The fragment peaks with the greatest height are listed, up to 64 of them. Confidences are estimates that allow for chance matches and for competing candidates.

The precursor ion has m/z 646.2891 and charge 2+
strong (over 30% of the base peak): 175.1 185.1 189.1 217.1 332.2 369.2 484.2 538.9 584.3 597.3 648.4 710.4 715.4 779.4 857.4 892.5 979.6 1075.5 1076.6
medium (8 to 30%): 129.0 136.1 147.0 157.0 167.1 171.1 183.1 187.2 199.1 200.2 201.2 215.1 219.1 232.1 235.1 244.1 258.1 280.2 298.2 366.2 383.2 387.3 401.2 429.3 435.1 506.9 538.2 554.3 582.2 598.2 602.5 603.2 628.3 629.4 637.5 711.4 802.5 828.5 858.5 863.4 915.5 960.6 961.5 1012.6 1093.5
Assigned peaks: y(1) = 175.1, a(2) = 189.1, b(2)-H2O = 199.1, y(2)-NH3 = 215.1, b(2) = 217.1, y(2) = 232.1, b(3) = 332.2, y(3) = 369.2, y(7)(2+) = 429.3, b(4) = 435.1, y(4) = 484.2, b(5) = 582.2, y(5) = 597.3, y(5) iso1 = 598.2, precursor-H2O(2+) = 637.5, y(6) = 710.4, y(6) iso1 = 711.4, y(7) = 857.4, y(7) iso1 = 858.5, y(8) = 960.6, y(8) iso1 = 961.5, y(9) = 1075.5, y(9) iso1 = 1076.6
Assignment: SEDCFILDHGR (very high)
Modified residues: none; Formula: C54H82N16O19S; Share of listed intensity explained: 46%; Backbone bonds with an ion: 9 of 10; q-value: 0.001; Species: Mus musculus; Measured neutral mass: 1290.564 Da

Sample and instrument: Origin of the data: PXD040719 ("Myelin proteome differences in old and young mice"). The biological source of the sample is Mus musculus. Sample conditions: strain: C57BL/6J; material: sciatic nerve myelin fraction (pooled nerves); extract: myelin isolated by sucrose gradient ultracentrifugation. For digestion, trypsin was used. Note that the data were acquired on Orbitrap Fusion Lumos with HCD fragmentation. Fragments were measured at unit resolution, so match them within 0.5 m/z.